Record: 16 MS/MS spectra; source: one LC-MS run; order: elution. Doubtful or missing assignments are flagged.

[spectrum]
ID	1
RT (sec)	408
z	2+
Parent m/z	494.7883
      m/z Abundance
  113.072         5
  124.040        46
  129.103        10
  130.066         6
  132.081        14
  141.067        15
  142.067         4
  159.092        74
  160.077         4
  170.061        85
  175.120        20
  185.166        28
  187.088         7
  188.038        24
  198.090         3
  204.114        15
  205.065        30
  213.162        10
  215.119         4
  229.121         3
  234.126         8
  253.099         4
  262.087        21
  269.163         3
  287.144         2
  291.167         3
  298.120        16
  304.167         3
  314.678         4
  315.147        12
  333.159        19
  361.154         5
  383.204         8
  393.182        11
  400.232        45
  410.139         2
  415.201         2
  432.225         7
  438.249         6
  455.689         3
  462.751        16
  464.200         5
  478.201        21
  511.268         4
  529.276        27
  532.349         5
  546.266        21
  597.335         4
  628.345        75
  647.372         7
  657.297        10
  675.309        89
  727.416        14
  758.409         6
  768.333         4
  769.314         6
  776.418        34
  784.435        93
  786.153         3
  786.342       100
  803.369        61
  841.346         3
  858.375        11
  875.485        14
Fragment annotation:
y3+: 291.167
y5+: 532.349
y6+: 647.372
y7+: 776.418
y8+: 875.485
y8++: 438.249
b2+: 213.162
y1-H2O+: 129.103
y7-H2O+: 758.409
a2+: 185.166
Potential peptides:
1) IVEDLKSGK (strong, 90%)
Theoretical neutral mass: 987.5601 Da
Precursor error: +2.0 ppm
Residues the ladder does not order: L5-K6, S7-K9
Likely also present: GM[+15.9949]GVVEPQR [z=2] - y1+ 175.120, b2+ 205.065, b3+ 262.087, b4+ 361.154, y3+ 400.232, y4+ 529.276, y5+ 628.345, y6+ 727.416, y7+ 784.435

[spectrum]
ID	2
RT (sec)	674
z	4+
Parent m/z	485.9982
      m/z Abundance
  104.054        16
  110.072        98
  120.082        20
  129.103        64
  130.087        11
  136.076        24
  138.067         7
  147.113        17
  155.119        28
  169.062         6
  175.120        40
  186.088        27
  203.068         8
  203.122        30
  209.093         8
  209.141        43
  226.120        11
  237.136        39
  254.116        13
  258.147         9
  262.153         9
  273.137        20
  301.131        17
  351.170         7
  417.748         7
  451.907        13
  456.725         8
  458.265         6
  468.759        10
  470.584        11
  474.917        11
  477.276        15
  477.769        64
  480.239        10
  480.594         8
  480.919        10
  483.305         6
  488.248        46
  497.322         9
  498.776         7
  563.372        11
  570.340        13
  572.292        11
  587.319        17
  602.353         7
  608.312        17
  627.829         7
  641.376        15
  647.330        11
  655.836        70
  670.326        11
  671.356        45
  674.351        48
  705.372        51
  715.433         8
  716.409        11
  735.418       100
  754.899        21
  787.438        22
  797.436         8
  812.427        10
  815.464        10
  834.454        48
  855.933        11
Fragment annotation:
y1+: 175.120
y9++: 498.776
y12++: 655.836
y13++: 705.372
y13+++: 470.584
y14++: 754.899
y15++: 812.427
y16++: 855.933
y12-NH3++: 647.330
b7-H2O+: 670.326
a2+: 203.122
immonium M: 104.054
immonium H: 110.072
Potential peptides:
1) VMSDVVGQEHRESAAAVR (strong, 90%)
Theoretical neutral mass: 1939.9534 Da
Precursor error: +5.3 ppm
Residues the ladder does not order: V1-M2, G7-E9, H10-V17

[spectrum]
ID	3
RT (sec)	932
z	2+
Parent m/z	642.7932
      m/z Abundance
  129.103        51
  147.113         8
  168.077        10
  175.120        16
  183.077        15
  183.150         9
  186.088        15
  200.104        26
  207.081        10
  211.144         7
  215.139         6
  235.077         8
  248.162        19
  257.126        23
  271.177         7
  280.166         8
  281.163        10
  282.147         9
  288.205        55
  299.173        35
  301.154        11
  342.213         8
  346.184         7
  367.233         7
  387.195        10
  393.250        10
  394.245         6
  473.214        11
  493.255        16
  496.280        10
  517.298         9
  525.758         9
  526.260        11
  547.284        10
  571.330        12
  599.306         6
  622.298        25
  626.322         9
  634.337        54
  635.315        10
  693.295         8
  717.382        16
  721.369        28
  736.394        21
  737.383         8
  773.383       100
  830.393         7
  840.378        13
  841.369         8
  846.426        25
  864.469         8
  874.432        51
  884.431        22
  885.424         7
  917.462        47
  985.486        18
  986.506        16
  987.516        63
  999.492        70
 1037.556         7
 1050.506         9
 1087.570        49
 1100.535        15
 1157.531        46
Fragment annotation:
y1+: 175.120
y5+: 693.295
y6+: 840.378
y8+: 1050.506
y8++: 525.758
b2+: 235.077
y8-CH4SO+: 986.506
a2+: 207.081
y8++ 13C: 526.260
Potential peptides:
1) M[+15.9949]SPLFDQM[+15.9949]QR (strong, 90%)
Theoretical neutral mass: 1283.5638 Da
Precursor error: +6.2 ppm
Residues the ladder does not order: M1-S2, P3-L4, D6-Q9
Likely also present: KGDTYVEFGGGR [z=2] - b3+ 301.154, y4+ 346.184, y5+ 493.255, y6+ 622.298, y7+ 721.369, y8+ 884.431, y11+ 1157.531

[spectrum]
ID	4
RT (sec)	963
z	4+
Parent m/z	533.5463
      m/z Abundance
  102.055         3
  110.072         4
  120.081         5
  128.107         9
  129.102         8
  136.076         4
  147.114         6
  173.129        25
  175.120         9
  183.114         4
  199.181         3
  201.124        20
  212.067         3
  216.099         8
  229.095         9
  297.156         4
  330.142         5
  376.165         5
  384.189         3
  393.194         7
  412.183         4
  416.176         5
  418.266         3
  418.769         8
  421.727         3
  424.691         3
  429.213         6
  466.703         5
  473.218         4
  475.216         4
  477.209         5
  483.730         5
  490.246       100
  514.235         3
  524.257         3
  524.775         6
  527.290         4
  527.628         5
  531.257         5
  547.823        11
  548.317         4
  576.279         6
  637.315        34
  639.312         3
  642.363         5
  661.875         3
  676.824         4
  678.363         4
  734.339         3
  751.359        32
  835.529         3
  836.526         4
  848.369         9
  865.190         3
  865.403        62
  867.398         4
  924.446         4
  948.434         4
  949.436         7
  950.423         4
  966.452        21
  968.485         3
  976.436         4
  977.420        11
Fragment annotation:
y1+: 147.114
y10++: 547.823
y12++: 661.875
b9+: 924.446
y1-H2O+: 129.102
immonium E: 102.055
immonium H: 110.072
Potential peptides:
1) VATHVTEADIAEQHIGIAKK (weak, 60%)
Likely also present: VTNNFPSMR [z=2] - y1+ 175.120, b2+ 201.124, y3+ 393.194, y4+ 490.246, b5+ 576.279, y5+ 637.315, y6+ 751.359, y7+ 865.403, y8+ 966.452

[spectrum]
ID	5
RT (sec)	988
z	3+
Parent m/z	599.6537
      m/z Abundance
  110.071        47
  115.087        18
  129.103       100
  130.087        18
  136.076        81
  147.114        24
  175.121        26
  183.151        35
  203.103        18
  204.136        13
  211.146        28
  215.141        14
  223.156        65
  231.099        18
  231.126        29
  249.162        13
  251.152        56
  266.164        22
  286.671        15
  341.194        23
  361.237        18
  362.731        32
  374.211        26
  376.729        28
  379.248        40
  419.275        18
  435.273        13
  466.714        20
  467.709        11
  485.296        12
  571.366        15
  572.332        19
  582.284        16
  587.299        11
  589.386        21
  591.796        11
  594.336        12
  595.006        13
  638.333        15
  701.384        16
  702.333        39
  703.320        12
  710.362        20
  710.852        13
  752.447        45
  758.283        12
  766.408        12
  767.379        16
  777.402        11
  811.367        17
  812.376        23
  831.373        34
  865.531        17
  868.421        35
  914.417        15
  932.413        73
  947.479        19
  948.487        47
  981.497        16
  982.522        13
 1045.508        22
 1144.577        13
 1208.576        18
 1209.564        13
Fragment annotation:
y1+: 147.114
y3+: 341.194
y5+: 587.299
y6+: 702.333
y7+: 831.373
y8+: 932.413
y8++: 466.714
y9+: 1045.508
y10+: 1208.576
y13++: 766.408
b2+: 266.164
b3+: 379.248
b5+: 589.386
b6+: 752.447
b6++: 376.729
b7+: 865.531
y1-H2O+: 129.103
y1-NH3+: 130.087
y6-CH4SO+: 638.333
y7-CH4SO+: 767.379
y8-CH4SO+: 868.421
y8-H2O+: 914.417
y10-CH4SO+: 1144.577
b3-H2O+: 361.237
b5-H2O+: 571.366
IP-CO internal: 183.151
TE-CO internal: 203.103
IP internal: 211.146
LT internal: 215.141
HI-CO internal: 223.156
TE internal: 231.099
HI internal: 251.152
PIY internal: 374.211
immonium H: 110.071
immonium Y: 136.076
Potential peptides:
1) KHIPIYLTEDM[+15.9949]VGHK (very strong, 99%)
Theoretical neutral mass: 1795.9291 Da
Precursor error: +5.7 ppm
Residues the ladder does not order: K1-H2, P4-I5, M11-V12, G13-H14

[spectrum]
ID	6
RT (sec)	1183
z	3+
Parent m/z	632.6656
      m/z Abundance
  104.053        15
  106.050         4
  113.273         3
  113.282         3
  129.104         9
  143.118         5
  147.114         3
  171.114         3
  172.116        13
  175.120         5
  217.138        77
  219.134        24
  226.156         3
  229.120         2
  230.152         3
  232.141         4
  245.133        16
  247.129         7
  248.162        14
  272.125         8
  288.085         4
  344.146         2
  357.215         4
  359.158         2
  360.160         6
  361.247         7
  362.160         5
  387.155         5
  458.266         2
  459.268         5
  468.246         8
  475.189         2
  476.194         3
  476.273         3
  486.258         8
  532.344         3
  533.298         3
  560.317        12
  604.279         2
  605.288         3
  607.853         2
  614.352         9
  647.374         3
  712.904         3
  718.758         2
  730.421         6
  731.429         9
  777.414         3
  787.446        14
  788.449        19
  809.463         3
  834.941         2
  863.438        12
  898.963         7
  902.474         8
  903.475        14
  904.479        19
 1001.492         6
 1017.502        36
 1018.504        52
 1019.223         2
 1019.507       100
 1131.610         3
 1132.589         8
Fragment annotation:
y1+: 175.120
y9++: 532.344
y11++: 647.374
y12++: 712.904
y13++: 777.414
y14++: 834.941
y15++: 863.438
y16++: 898.963
b2+: 171.114
a2+: 143.118
immonium M: 104.053
Potential peptides:
1) VAGDEMDDAIVAHIKRR (strong, 90%)
Theoretical neutral mass: 1894.9683 Da
Precursor error: +3.5 ppm
Residues the ladder does not order: A9-R16
Likely also present: MIDDGVATNLGR [z=2] - y2+ 232.141, b2+ 245.133, b3+ 360.160, y4+ 459.268, b4+ 475.189, y5+ 560.317, y7+ 730.421, y8+ 787.446, y9+ 902.474, y10+ 1017.502

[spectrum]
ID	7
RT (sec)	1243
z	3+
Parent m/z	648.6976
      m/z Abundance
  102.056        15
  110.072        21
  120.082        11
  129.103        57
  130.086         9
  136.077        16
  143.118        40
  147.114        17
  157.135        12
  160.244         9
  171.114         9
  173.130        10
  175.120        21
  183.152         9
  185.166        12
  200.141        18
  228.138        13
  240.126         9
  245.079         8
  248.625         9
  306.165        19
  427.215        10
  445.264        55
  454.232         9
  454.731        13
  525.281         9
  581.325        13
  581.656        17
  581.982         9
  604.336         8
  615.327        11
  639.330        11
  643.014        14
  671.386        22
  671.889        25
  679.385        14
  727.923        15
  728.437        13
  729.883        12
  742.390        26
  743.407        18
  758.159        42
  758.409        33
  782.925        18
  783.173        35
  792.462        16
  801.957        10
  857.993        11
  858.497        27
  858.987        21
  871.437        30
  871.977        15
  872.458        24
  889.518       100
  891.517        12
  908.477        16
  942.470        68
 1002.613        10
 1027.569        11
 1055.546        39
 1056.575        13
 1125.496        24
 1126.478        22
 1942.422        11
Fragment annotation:
y1+: 147.114
y5+: 679.385
y6+: 792.462
y7+: 889.518
y7++: 445.264
y8+: 1002.613
b7+: 742.390
b8+: 871.437
b9+: 942.470
b10+: 1055.546
y1-H2O+: 129.103
y1-NH3+: 130.086
b8-H2O++: 427.215
precursor-NH3+++: 643.014
immonium E: 102.056
immonium F: 120.082
Potential peptides:
1) RLAGQTDEALPLEQFKK (strong, 90%)
Theoretical neutral mass: 1943.0476 Da
Precursor error: +12.0 ppm
Residues the ladder does not order: R1-D7, E13-K16

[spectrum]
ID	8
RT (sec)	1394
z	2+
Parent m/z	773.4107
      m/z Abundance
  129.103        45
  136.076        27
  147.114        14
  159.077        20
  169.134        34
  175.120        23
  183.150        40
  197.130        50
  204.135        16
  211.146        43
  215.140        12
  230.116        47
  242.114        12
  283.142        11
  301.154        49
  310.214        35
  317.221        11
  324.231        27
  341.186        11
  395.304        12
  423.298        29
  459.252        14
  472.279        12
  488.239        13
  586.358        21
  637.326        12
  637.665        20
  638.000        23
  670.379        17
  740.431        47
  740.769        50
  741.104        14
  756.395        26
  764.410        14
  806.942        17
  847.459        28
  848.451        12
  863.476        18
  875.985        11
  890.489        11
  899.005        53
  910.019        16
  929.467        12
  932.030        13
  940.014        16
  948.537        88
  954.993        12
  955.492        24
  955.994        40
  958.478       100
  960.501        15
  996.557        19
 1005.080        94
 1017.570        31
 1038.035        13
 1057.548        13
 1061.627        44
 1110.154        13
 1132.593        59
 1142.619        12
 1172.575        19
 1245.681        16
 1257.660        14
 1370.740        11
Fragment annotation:
y1+: 147.114
y2+: 204.135
y3+: 317.221
y8+: 847.459
y10+: 1017.570
y11+: 1132.593
y12+: 1245.681
b2+: 159.077
b3+: 230.116
b4+: 301.154
y1-H2O+: 129.103
y5-NH3+: 472.279
y14-NH3+: 1370.740
b4-H2O+: 283.142
precursor-H2O++: 764.410
Potential peptides:
1) SAAAIDGIEQTTALGK (very strong, 99%)
Theoretical neutral mass: 1544.8046 Da
Precursor error: +1.5 ppm
Residues the ladder does not order: S1-A2, G7-I8, E9-A13
Likely also present: VPIIVAINKIDKENANPDKVK [z=3] - b2+ 197.130, b3+ 310.214, b4+ 423.298, y5+ 586.358, y10+ 1142.619, y11+ 1257.660

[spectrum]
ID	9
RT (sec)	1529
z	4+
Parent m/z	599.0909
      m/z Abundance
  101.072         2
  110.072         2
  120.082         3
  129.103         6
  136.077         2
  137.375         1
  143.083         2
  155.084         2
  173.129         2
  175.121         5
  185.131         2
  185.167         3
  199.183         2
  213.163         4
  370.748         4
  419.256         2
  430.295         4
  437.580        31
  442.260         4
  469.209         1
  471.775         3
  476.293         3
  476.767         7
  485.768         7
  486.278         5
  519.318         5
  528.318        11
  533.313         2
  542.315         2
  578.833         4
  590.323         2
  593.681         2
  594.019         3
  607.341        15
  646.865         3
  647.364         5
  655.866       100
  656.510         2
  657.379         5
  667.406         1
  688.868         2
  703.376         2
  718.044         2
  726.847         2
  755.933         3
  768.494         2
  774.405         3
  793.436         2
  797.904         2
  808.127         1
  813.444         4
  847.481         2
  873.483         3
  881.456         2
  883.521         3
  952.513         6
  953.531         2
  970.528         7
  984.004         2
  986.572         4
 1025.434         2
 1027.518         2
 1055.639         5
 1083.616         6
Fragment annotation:
y1+: 175.121
y3+: 430.295
y8++: 486.278
y11++: 578.833
y12++: 607.341
y13++: 655.866
y13+++: 437.580
y15++: 755.933
y16++: 813.444
b8+: 883.521
b8++: 442.260
b9+: 970.528
b9++: 485.768
b10+: 1083.616
b10++: 542.315
y13-H2O++: 646.865
y13-NH3++: 647.364
b9-H2O+: 952.513
b9-NH3+: 953.531
b9-H2O++: 476.767
b10-H2O++: 533.313
b15-NH3++: 703.376
PG internal: 155.084
LA internal: 185.131
PGGGAE internal: 469.209
Potential peptides:
1) RLKEAGLDSIPGGGAEILADRVR (strong, 90%)
Theoretical neutral mass: 2392.3187 Da
Precursor error: +6.6 ppm
Residues the ladder does not order: R1-L7, G13-A15, E16-D20, R21-V22

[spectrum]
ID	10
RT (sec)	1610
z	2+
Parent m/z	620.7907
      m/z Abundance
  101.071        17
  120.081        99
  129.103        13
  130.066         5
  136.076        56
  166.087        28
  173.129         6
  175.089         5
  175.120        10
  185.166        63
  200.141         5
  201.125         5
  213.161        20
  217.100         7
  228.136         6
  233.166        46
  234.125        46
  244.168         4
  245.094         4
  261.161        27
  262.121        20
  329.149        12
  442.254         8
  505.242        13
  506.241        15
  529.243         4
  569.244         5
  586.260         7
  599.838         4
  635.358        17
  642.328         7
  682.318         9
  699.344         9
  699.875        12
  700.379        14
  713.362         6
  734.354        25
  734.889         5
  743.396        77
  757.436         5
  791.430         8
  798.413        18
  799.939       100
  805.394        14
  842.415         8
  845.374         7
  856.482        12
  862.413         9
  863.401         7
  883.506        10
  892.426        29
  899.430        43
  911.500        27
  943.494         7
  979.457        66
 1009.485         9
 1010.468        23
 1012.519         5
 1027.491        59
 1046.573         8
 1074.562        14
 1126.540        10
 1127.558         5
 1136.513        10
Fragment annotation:
y1+: 175.120
y4+: 506.241
y6+: 734.354
y7+: 805.394
y8+: 892.426
y9+: 979.457
b2+: 262.121
b2-NH3+: 245.094
a2+: 234.125
immonium F: 120.081
Potential peptides:
1) NFSSALDAMER (very strong, 99%)
Theoretical neutral mass: 1239.5554 Da
Precursor error: +9.2 ppm
Residues the ladder does not order: N1-F2, L6-D7, A8-E10
Likely also present: LVQGERDLYF [z=2] - y1+ 166.087, b2+ 213.161, y2+ 329.149, y5+ 713.362, b7+ 798.413, y6+ 842.415, y7+ 899.430, b8+ 911.500, y8+ 1027.491, b9+ 1074.562

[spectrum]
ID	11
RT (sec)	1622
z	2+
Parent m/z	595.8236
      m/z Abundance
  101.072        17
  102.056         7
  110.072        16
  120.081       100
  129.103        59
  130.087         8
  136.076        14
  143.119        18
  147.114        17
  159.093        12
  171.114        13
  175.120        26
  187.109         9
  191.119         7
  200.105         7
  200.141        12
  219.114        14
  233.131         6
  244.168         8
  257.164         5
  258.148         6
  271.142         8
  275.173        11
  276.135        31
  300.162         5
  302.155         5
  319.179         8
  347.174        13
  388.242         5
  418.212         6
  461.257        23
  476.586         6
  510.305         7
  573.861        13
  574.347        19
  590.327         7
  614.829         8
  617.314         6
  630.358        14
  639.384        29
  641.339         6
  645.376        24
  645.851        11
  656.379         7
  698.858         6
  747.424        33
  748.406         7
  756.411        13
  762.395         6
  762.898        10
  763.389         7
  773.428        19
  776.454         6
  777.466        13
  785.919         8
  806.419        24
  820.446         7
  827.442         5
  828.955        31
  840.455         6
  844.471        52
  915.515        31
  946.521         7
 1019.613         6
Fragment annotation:
y1+: 147.114
y2+: 275.173
y3+: 461.257
y4+: 574.347
y5+: 645.376
y6+: 773.428
y7+: 844.471
y8+: 915.515
b3+: 276.135
b4+: 347.174
b5+: 418.212
b7+: 617.314
y1-H2O+: 129.103
y1-NH3+: 130.087
y2-H2O+: 257.164
y2-NH3+: 258.148
y6-NH3+: 756.411
y7-NH3+: 827.442
a2+: 101.072
a4+: 319.179
AF-CO internal: 191.119
AQ internal: 200.105
AF internal: 219.114
AAQ internal: 271.142
immonium F: 120.081
immonium W: 159.093
Potential peptides:
1) GAFAAQALWQK (very strong, 99%)
Theoretical neutral mass: 1189.6244 Da
Precursor error: +6.9 ppm
Residues the ladder does not order: G1-F3

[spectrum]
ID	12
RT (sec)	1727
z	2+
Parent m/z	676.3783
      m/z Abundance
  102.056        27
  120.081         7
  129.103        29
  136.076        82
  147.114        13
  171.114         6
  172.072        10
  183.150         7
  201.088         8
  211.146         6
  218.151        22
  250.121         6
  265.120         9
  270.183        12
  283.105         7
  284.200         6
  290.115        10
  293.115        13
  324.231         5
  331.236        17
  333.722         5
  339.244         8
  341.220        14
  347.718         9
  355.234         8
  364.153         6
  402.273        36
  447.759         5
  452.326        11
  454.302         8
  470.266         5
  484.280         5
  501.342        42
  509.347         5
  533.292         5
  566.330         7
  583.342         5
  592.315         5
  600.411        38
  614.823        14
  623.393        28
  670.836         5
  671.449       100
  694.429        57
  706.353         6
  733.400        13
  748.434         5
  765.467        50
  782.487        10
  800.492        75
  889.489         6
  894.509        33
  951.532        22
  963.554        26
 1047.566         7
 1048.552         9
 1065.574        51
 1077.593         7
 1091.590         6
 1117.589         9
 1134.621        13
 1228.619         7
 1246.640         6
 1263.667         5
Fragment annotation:
y7+: 733.400
y9+: 889.489
y11+: 1091.590
immonium F: 120.081
Potential peptides:
1) FLTTGVGSVPFAR (strong, 90%)
Theoretical neutral mass: 1350.7296 Da
Precursor error: +9.2 ppm
Residues the ladder does not order: F1-L2, G5-V6, G7-R13
Likely also present: KPLLGNAAEGNYEAVVALAK [z=3] - y1+ 147.114, y2+ 218.151, y3+ 331.236, y4+ 402.273, b4+ 452.326, y5+ 501.342, b5+ 509.347, y6+ 600.411, y7+ 671.449, b7+ 694.429, b8+ 765.467, y8+ 800.492, b9+ 894.509, b10+ 951.532, y9+ 963.554, b11+ 1065.574, y10+ 1077.593, y11+ 1134.621

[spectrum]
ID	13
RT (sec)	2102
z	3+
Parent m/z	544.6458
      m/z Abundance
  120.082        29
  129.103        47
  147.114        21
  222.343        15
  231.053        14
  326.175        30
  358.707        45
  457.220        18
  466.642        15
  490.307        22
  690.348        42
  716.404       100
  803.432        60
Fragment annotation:
y1+: 147.114
y4+: 490.307
y6+: 716.404
y6++: 358.707
b6+: 690.348
b7+: 803.432
y1-H2O+: 129.103
immonium F: 120.082
Potential peptides:
1) LKGEDFLIPEVMLK (strong, 90%)
Theoretical neutral mass: 1630.9004 Da
Precursor error: +9.3 ppm
Residues the ladder does not order: L1-F6, P9-E10, V11-L13

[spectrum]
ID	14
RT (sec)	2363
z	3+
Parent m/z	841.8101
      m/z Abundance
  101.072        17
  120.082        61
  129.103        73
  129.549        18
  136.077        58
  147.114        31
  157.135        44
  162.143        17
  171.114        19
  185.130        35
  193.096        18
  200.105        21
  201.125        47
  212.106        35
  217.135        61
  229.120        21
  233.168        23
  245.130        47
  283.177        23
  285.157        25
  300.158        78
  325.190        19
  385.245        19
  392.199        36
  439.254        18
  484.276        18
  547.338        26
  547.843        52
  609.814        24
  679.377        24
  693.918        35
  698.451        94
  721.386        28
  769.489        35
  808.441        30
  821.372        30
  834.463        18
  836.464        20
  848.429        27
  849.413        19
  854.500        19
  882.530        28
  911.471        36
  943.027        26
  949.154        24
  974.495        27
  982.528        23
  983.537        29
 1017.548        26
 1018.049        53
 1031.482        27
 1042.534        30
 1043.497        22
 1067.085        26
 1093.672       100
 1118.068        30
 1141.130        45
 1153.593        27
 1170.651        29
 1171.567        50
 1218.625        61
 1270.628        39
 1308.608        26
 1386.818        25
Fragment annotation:
y1+: 147.114
y6+: 698.451
y7+: 769.489
y7++: 385.245
y10+: 1093.672
y10++: 547.338
b2+: 185.130
b3+: 300.158
b5+: 484.276
y1-H2O+: 129.103
b7-H2O+: 679.377
a2+: 157.135
AVN internal: 285.157
PNL internal: 325.190
immonium Q: 101.072
immonium Y: 136.077
Potential peptides:
1) LADIAVNKGWYAQPNLAPLDLLK (strong, 90%)
Theoretical neutral mass: 2522.3897 Da
Precursor error: +7.4 ppm
Residues the ladder does not order: L1-A2, I4-A5, V6-Q13, P14-L16, P18-L22

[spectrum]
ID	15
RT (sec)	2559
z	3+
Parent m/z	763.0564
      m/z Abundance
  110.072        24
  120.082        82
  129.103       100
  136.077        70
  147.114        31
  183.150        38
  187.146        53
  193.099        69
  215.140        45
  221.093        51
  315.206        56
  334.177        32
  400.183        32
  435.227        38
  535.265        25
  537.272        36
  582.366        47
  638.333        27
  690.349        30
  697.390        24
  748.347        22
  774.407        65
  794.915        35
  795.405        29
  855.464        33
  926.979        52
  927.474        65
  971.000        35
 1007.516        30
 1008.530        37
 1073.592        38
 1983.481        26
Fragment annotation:
y1+: 147.114
y5+: 537.272
y10+: 1007.516
y17++: 926.979
b2+: 221.093
b3+: 334.177
b4+: 435.227
y1-H2O+: 129.103
a2+: 193.099
immonium F: 120.082
immonium Y: 136.077
y17++ 13C: 927.474
Potential peptides:
1) GYLTPIMEDFIVGEGKDFAGK (strong, 90%)
Theoretical neutral mass: 2286.1242 Da
Precursor error: +10.1 ppm
Residues the ladder does not order: G1-Y2, P5-I11, V12-K16, D17-G20
Likely also present: AAQEVGVQGLDPFLEGPTAVAFSADPVAPAK [z=4] - y3+ 315.206, b4+ 400.183, y6+ 582.366, y7+ 697.390, y9+ 855.464

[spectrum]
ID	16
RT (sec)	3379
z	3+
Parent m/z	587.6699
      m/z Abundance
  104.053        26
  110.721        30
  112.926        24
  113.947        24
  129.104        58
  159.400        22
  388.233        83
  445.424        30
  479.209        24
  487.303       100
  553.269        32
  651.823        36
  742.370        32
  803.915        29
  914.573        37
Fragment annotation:
y3+: 388.233
y4+: 487.303
Potential peptides:
1) KVTRVGGNHPVEVNVR (weak, 60%)

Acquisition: The sample analysed here came from Acididesulfobacillus acetoxydans. The sample: strain: DSM 29876; material: cells; medium: anoxic basal medium with glycerol and yeast extract; time: mid-exponential phase; treatment: nitrate as electron acceptor (20 mM nitrate). The digesting enzyme was trypsin. Fragment spectra were generated by HCD and measured on Orbitrap Exploris 480.